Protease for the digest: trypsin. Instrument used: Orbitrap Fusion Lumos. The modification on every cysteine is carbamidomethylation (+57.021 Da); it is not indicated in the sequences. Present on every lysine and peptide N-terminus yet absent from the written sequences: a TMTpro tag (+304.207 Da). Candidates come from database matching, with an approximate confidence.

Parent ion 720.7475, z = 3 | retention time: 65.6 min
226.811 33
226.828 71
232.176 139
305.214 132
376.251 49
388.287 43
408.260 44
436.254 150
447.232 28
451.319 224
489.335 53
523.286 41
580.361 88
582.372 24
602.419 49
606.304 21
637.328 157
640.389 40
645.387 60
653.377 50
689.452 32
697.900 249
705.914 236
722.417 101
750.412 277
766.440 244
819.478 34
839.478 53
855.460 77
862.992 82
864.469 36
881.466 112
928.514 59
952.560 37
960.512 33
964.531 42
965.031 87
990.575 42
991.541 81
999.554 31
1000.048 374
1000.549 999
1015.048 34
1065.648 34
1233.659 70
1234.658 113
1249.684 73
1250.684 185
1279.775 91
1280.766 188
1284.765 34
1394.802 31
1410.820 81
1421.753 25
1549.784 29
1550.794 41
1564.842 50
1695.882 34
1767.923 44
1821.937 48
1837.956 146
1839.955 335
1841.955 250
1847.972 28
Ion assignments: y1 +K at 451.319 | y2 +E at 580.361 | y3 +W at 766.440 | y4 +D at 881.466 | y6 +PK at 1410.820 | y6++ at 705.914 | y9++ +GGL at 819.478 | y10++ +S at 862.992 | b1 +M at 436.254 | b2 +S at 523.286 | b4 +GG at 637.328 | b5 +L at 750.412 | b7 +PK at 1279.775 | b7++ at 640.389 | b8 +D at 1394.802 | b8++ at 697.900 | b10++ +WE at 855.460 | a1 at 408.260 | a5 at 722.417 | internal PKD at 645.387 | internal PKDWE at 960.512 | cleaved tag at 305.214
Possible identities:
  MSGGLPKDWEK [99%]
Modifications: only the fixed ones; Mass error: -1.1 ppm; Intensity explained: 38%; Bonds covered: 8 of 10; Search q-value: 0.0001; Precursor neutral mass: 2159.221 Da; Residues whose order the peaks leave open: P6-K7
Likely co-fragmented peptide: ALLSVSDK (2+, m/z 720.95): b2 at 489.335 | b3 at 602.419 | y3 at 653.377 | b4 at 689.452 | y5 at 839.478 | y6 at 952.560 | b7 at 990.575 | y7 at 1065.648